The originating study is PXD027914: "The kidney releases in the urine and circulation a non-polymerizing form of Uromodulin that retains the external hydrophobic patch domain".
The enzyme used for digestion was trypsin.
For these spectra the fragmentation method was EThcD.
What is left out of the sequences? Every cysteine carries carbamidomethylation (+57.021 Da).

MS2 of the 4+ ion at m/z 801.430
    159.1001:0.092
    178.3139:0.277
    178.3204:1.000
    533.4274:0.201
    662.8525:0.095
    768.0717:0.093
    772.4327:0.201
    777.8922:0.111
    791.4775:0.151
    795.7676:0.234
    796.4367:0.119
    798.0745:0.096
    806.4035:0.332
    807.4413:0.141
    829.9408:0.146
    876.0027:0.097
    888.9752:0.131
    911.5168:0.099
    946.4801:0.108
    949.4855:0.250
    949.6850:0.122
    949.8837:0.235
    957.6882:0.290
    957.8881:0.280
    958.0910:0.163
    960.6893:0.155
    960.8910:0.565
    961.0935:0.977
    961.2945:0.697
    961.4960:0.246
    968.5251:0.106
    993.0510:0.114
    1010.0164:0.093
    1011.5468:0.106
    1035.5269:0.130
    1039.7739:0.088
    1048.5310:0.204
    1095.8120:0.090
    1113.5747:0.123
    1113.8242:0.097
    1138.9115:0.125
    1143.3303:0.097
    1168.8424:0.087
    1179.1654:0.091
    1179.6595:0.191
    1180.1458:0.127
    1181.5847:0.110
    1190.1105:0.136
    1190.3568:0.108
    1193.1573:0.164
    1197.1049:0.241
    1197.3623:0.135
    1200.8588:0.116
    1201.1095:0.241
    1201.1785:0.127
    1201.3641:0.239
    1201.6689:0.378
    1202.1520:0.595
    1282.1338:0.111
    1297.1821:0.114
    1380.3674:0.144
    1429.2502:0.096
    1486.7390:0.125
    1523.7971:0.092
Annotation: z1 +R = 159.1001, y21-H2O 2+ = 1113.5747
Call: IFALAESLGGVESLIEHPAIMTHASIPAATR
How sure: about even
Other possibilities: LFALAESLGGVESLIEHPAIMTHASIPAATR (less likely)
The I/L forms fit the peaks equally well.
Neutral mass: 3201.691 Da